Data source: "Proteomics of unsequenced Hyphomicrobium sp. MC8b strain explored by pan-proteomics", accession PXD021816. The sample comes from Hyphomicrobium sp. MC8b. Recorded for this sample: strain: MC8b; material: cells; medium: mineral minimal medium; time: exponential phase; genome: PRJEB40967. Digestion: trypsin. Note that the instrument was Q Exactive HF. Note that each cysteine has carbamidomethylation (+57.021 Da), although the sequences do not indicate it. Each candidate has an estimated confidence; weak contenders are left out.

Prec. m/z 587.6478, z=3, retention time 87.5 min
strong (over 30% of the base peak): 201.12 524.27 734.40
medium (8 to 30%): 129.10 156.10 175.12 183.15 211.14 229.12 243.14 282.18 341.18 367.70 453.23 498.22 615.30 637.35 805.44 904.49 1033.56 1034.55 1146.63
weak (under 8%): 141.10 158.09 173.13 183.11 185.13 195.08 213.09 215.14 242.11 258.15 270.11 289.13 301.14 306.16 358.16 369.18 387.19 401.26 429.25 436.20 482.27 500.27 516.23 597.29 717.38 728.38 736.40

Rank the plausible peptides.
- DIETGVIEVAPLAFMR	very high

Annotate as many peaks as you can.
175.12	y1
306.16	y2
453.23	y3
524.27	y4
637.35	y5
734.40	y6
367.70	y6²⁺
805.44	y7
1033.56	y9
1146.63	y10
229.12	b2
358.16	b3
516.23	b5
615.30	b6
728.38	b7
158.09	y1-NH3
289.13	y2-NH3
436.20	y3-NH3
717.38	y6-NH3
498.22	b5-H2O
597.29	b6-H2O
201.12	a2
183.15	int(PL-CO)
185.13	int(LA)
211.14	int(PL)
215.14	int(IE-CO)
243.14	int(IE)
258.15	int(TGV)
282.18	int(APL)
387.19	int(ETGV)
429.25	int(PLAF)

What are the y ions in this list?
y1, y2, y3, y4, y5, y6, y7, y9 and y10.